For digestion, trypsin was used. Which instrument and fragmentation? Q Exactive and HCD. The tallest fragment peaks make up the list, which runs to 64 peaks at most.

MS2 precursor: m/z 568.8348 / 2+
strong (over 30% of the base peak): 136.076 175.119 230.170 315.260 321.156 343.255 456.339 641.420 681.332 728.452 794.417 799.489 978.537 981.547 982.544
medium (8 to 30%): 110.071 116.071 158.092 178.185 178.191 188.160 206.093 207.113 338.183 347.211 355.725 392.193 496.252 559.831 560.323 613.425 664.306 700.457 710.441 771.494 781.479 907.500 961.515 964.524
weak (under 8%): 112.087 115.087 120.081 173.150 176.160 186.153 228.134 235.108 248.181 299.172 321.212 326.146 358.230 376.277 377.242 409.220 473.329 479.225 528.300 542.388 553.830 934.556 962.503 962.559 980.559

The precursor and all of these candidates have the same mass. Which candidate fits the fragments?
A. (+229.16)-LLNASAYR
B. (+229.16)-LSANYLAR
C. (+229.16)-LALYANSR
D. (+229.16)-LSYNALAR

Option A.

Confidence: high, 99%
Peak identities: 175.119 y1, 338.183 y2, 409.220 y3, 496.252 y4, 681.332 y6, 794.417 y7, 343.255 b1, 456.339 b2, 641.420 b4, 728.452 b5, 799.489 b6, 962.559 b7, 158.092 y1-NH3, 321.156 y2-NH3, 392.193 y3-NH3, 479.225 y4-NH3, 664.306 y6-NH3, 710.441 b5-H2O, 781.479 b6-H2O, 315.260 a1, 542.388 a3, 613.425 a4, 700.457 a5, 771.494 a6, 934.556 a7, 559.831 precursor-H2O 2+, 560.323 precursor-NH3 2+, 207.113 int. AY-CO, 228.134 int. LN, 235.108 int. AY, 299.172 int. LNA, 112.087 imm(R-NH3), 136.076 imm(Y), 230.170 whole tag